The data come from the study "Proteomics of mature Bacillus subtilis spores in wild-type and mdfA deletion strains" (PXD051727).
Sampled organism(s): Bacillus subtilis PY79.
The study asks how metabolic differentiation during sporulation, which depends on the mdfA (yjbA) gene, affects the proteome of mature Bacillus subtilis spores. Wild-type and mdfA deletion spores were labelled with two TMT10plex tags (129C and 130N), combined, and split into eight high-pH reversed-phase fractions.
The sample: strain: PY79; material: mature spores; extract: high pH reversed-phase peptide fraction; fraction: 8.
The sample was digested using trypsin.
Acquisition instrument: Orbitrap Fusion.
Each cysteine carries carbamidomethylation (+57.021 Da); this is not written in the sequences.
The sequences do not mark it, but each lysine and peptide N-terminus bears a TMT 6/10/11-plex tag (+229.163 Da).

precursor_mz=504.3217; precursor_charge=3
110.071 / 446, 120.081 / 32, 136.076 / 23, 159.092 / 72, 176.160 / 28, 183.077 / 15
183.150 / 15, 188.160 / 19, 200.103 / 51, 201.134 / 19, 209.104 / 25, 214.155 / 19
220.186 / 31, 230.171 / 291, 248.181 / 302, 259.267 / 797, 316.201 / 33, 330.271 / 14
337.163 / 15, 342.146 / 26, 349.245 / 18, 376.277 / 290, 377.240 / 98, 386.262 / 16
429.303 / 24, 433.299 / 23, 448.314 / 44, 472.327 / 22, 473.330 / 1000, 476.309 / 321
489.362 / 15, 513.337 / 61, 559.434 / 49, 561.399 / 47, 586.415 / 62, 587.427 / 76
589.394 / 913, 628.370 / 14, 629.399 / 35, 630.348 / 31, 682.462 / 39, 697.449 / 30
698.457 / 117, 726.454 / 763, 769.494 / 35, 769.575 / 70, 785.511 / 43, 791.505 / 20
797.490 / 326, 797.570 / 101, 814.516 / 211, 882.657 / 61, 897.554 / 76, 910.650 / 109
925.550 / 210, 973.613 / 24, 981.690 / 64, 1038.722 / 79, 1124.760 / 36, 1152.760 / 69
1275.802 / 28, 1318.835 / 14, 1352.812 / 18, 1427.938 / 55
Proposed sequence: FVLHAQIPK
Reliability: 99%
Monoisotopic mass: 1509.9437 Da
Error: -0.3 ppm
Backbone bonds with an ion: 8 of 8
From protein: ATP-dependent DNA helicase RecQ (recQ, O34748)
Neutral mass: 1509.943 Da
Order not fixed by the main ion series: none
Peak identities:
110.071  H immonium
120.081  F immonium
200.103  int AQ
209.104  int HA
230.171  intact tag
337.163  int HAQ
349.245  a1
376.277  y1
377.240  b1
448.314  a2
473.330  y2
476.309  b2
561.399  a3
586.415  y3
589.394  b3
697.449  y4-NH3
698.457  a4
726.454  b4
769.494  a5
785.511  y5
797.490  b5
897.554  a6
925.550  b6